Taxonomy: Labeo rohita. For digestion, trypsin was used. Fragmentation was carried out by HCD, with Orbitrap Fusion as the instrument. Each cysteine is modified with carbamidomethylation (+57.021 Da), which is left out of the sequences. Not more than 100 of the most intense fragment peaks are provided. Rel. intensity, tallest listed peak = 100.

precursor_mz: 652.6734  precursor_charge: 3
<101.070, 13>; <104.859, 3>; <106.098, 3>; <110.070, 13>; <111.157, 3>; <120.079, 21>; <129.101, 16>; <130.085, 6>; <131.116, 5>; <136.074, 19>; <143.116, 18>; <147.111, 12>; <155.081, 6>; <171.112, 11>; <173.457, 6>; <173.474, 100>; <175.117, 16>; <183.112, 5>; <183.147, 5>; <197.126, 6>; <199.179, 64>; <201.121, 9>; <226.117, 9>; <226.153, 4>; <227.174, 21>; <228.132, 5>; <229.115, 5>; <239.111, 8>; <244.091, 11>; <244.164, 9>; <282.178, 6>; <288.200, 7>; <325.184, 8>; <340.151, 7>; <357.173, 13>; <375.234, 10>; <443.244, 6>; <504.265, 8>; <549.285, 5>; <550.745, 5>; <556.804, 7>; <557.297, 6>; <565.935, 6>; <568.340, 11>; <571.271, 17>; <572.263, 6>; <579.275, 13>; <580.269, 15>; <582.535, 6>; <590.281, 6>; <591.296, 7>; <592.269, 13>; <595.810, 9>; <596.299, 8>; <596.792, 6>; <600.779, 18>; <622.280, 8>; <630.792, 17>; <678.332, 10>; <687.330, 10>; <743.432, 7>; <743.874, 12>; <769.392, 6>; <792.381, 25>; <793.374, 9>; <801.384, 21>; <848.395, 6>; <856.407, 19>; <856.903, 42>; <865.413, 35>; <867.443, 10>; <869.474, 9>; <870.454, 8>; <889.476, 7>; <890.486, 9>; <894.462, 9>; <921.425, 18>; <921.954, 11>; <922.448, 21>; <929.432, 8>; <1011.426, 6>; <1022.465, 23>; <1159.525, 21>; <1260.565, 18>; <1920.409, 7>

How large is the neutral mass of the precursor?
1954.998 Da, from (m/z − 1.00728) × 3.

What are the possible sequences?
  LLQDLLTHTENSSESIR - very high

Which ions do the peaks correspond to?
101.070 is Imm-Q, 110.070 is Imm-H, 175.117 is y1, 183.112 is SI-H2O internal, 199.179 is a2, 201.121 is SI internal, 227.174 is b2, 229.115 is DL internal, 239.111 is TH internal, 244.091 is QD internal, 288.200 is y2, 357.173 is LQD internal, 375.234 is y3, 443.244 is DLLT internal, 580.269 is y10++, 622.280 is y11-NH3++, 630.792 is y11++, 678.332 is y6, 687.330 is y12++, 743.874 is y13++, 792.381 is y7, 801.384 is y14++, 856.407 is y15-H2O++, 856.903 is y15-NH3++, 865.413 is y15++, 921.425 is y8, 921.954 is y16++, 922.448 is y16++ isotope, 1022.465 is y9, 1159.525 is y10, 1260.565 is y11

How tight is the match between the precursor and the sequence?
The calculated m/z is 652.6726, so the error is +1.2 ppm.

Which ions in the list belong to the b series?
b2.

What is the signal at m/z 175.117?
m/z 175.117 is assigned as y1, that is, the last residue (R), charge 1+.